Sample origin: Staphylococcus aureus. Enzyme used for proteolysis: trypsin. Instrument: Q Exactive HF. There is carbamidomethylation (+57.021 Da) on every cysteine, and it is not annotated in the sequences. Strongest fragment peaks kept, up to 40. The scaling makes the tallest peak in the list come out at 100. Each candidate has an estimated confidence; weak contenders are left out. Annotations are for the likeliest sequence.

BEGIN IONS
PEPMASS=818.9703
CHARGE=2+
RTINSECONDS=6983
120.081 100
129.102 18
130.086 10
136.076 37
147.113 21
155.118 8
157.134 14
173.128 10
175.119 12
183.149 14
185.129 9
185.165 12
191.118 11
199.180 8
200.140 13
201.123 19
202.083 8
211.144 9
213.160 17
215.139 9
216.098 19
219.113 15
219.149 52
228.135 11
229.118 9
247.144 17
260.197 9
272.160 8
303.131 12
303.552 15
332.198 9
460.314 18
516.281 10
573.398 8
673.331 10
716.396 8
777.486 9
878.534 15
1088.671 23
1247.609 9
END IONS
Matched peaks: 147.113 is y1 +K, 260.197 is y2 +L, 460.314 is y4 +SI, 573.398 is y5 +I, 777.486 is y7 +GF, 878.534 is y8 +T, 1088.671 is y10 +PL, 247.144 is b2 +FV, 129.102 is y1-H2O, 130.086 is y1-NH3, 219.149 is a2, 173.128 is int(VT-CO), 183.149 is int(PL-CO), 201.123 is int(VT), 202.083 is int(NS), 211.144 is int(PL), 215.139 is int(LT), 216.098 is int(TN), 272.160 is int(LTG), 303.131 is int(TNS), 516.281 is int(PLTGF), 120.081 is imm. F
Likeliest peptide: FVTNSPLTGFISILK (confidence 99%)
Elemental formula: C78H125N17O21; Calculated mass: 1635.9236 Da; Error: +1.5 ppm; Bond coverage: 8 of 14; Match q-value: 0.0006; Peptide ends: one end was not made by the enzyme; Order not shown by the fragments: F1-V2, T3-S5, P6-L7, G9-F10, S12-I13